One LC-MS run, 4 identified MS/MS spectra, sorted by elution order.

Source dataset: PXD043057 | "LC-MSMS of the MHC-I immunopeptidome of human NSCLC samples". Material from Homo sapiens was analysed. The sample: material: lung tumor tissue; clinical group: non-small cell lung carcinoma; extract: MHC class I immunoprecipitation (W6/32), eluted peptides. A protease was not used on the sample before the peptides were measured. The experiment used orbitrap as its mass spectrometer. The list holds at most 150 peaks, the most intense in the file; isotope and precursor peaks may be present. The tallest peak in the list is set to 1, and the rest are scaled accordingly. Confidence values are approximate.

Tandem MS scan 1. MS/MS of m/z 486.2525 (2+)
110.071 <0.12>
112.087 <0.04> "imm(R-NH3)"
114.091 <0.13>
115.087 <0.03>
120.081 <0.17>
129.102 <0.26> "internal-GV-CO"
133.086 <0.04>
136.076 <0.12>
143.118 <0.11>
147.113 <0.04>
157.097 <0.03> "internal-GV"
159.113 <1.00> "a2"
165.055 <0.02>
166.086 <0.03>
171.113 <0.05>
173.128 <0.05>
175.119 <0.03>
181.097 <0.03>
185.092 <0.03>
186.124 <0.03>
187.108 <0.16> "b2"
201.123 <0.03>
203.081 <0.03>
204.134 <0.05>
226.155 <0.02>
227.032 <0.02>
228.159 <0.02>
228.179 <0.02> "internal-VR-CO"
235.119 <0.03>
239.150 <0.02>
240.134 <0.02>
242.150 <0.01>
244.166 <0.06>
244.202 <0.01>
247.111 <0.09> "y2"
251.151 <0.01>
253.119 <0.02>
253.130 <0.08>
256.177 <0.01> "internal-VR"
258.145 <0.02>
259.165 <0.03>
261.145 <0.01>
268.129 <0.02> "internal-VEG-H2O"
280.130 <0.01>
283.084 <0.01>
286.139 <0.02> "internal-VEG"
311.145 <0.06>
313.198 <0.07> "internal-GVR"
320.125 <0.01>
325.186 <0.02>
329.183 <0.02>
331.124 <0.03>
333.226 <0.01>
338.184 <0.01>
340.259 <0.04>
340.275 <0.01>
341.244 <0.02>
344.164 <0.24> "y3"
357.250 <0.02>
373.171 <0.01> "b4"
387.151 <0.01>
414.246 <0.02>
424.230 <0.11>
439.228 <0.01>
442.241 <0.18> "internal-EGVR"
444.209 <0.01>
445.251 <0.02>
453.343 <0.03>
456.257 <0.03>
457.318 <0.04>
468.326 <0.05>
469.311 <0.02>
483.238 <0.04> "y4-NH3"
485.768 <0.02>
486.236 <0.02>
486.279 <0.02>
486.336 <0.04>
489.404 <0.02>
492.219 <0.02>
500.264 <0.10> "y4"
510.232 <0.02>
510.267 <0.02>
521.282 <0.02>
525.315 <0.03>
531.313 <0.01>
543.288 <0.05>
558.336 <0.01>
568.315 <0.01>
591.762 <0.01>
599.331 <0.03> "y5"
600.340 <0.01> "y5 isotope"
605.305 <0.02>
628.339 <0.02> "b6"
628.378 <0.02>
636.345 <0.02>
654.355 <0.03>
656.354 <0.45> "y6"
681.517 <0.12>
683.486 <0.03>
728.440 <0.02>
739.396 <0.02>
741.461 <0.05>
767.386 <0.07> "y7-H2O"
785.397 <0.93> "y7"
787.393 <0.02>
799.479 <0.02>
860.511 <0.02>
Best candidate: SVEGVRPPM (secure, 99%)
Bonds covered: 6 of 8

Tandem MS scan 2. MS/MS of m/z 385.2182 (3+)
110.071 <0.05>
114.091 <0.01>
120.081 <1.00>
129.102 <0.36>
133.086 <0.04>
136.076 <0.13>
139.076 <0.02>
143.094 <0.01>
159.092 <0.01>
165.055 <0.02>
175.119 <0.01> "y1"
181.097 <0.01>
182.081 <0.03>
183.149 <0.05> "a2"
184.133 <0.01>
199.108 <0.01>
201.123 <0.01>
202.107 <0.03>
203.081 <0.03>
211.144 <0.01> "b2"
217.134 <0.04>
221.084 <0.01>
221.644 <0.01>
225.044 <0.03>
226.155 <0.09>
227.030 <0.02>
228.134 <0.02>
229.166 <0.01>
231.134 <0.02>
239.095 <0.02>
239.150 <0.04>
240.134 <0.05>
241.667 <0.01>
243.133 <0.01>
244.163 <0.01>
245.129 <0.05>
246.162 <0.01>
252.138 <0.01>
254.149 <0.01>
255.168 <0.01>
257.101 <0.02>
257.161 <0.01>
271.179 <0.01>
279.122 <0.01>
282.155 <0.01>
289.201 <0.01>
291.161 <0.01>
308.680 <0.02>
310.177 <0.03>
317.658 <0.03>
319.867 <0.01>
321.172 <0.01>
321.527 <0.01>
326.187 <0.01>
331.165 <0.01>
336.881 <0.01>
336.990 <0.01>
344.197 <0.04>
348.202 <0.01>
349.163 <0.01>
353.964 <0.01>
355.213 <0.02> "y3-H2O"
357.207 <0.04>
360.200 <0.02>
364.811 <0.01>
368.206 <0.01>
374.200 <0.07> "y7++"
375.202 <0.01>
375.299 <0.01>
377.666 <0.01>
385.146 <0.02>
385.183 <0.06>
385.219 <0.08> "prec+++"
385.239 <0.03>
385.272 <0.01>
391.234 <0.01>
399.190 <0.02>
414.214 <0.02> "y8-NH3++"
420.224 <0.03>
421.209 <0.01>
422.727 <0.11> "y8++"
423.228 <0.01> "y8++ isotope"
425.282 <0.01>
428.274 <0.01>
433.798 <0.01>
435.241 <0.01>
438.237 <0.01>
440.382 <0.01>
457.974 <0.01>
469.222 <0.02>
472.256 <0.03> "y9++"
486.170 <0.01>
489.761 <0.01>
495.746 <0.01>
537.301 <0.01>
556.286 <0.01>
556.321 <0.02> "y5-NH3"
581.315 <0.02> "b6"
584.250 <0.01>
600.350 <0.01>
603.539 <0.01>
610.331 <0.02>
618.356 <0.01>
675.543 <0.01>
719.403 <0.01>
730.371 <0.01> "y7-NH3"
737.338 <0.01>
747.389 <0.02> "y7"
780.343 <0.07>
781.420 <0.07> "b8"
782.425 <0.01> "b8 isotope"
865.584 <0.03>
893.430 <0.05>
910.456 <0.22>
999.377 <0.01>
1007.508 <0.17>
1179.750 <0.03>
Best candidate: LPVPACSLTPR (probable, 90%)
Bonds covered: 6 of 10

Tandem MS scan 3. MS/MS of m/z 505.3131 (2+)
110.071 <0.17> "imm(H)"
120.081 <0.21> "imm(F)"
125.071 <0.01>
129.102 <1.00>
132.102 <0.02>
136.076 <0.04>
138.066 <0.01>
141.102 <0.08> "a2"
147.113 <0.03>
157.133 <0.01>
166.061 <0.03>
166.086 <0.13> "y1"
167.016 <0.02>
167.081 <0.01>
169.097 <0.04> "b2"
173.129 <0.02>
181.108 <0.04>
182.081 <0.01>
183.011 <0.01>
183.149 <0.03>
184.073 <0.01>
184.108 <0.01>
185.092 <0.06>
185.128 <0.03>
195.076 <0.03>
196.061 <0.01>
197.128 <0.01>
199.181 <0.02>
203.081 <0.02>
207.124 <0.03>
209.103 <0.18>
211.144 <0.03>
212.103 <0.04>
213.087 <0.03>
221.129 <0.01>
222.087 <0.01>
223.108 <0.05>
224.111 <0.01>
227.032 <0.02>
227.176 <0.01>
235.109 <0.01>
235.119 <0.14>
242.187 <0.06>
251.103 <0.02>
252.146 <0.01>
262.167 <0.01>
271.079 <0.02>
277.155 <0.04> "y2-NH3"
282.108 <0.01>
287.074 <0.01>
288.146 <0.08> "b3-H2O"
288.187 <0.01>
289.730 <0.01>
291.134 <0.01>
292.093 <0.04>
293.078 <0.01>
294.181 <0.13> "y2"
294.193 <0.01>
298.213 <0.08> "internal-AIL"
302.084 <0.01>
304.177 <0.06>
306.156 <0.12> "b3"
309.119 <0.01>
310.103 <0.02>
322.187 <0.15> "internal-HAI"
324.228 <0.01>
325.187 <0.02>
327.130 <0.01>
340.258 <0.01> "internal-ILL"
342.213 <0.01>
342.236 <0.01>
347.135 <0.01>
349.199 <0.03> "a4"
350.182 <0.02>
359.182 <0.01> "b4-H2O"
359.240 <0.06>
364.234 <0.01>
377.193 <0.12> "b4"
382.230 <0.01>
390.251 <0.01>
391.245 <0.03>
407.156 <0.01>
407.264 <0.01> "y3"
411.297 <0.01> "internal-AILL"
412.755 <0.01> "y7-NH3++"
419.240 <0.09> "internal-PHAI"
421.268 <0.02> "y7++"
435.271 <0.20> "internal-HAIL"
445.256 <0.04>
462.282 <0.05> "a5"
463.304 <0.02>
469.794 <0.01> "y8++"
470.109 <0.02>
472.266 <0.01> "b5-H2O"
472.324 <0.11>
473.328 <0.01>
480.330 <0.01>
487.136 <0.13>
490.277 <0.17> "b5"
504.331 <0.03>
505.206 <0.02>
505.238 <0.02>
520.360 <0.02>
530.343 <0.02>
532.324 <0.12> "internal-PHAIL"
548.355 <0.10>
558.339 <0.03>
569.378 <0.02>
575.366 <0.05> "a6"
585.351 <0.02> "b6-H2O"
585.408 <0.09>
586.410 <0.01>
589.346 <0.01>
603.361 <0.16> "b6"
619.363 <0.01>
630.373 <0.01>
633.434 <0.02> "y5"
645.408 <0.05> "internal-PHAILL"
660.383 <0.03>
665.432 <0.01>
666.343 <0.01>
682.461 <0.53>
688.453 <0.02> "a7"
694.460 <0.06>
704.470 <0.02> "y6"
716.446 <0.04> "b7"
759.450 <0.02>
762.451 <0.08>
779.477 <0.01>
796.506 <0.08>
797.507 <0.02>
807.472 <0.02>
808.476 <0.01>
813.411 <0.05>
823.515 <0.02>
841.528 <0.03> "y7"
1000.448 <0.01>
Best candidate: APHAILLKF (secure, 99%)
Bonds covered: 8 of 8

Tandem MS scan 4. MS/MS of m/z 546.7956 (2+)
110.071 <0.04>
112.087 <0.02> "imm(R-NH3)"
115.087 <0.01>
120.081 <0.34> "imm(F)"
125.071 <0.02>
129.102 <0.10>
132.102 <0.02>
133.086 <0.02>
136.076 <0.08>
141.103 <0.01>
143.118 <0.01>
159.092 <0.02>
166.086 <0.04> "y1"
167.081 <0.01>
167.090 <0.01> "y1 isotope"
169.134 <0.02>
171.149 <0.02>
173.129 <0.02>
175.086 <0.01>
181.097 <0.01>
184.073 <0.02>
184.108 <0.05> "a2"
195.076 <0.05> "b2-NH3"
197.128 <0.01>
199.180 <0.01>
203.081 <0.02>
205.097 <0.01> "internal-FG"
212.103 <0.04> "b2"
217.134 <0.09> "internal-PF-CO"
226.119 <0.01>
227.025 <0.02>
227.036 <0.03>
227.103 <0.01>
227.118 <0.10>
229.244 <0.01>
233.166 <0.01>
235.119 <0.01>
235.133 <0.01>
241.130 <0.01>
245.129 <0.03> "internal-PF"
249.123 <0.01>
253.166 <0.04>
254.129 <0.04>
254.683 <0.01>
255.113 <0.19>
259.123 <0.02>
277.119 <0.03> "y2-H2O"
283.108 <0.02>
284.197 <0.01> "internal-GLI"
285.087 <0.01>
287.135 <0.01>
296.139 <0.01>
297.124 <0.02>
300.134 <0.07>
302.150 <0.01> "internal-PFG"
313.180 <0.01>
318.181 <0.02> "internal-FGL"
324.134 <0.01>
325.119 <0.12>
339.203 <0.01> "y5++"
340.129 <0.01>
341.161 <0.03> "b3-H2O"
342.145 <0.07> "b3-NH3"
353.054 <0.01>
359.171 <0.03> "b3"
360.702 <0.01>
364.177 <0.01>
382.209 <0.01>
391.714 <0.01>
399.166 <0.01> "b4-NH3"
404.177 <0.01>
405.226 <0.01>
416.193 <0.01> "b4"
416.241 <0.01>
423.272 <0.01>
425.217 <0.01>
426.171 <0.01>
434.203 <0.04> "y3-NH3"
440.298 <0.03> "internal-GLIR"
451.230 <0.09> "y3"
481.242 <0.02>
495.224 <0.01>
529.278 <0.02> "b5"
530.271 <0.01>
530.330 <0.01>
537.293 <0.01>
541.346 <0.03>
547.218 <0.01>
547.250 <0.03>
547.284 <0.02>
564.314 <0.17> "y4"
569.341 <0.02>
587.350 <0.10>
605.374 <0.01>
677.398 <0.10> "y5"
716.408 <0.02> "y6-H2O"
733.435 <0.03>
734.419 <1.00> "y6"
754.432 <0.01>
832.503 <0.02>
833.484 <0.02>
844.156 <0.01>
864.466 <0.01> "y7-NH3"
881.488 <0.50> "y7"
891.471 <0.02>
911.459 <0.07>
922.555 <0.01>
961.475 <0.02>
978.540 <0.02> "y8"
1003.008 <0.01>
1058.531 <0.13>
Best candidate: NPFGLIREF (secure, 99%)
Bonds covered: 7 of 8